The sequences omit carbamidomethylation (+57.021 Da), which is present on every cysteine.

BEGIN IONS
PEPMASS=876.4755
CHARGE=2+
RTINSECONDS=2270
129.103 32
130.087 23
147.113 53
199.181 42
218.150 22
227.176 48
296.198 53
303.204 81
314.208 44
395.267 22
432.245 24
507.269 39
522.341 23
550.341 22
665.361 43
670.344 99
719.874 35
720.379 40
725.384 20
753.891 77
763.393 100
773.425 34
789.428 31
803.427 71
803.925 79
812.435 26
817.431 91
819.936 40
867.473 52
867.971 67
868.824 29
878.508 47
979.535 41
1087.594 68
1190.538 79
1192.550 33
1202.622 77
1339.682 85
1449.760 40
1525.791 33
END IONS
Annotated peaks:
* 147.113 = y1
* 303.204 = y3
* 432.245 = y4
* 773.425 = y7
* 1087.594 = y10
* 1202.622 = y11
* 1339.682 = y12
* 670.344 = y12^2
* 719.874 = y13^2
* 1525.791 = y14
* 763.393 = y14^2
* 819.936 = y15^2
* 227.176 = b2
* 314.208 = b3
* 550.341 = b5
* 665.361 = b6
* 979.535 = b9
* 1449.760 = b13
* 725.384 = b13^2
* 753.891 = b14^2
* 803.427 = b15^2
* 129.103 = y1-H2O
* 130.087 = y1-NH3
* 296.198 = b3-H2O
* 395.267 = b4-H2O
* 199.181 = a2
* 522.341 = a5
* 867.473 = prec-H2O^2
* 867.971 = prec-NH3^2
* 720.379 = y13^2 isotope
* 803.925 = b15^2 isotope
Candidate peptides:
  ILSVHDSARPMLEGVK (prob. 99%)
Backbone bonds with an ion: 11 of 15
Organism: Homo sapiens

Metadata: In terms of species, the sample is from Homo sapiens. Acquired with HCD fragmentation.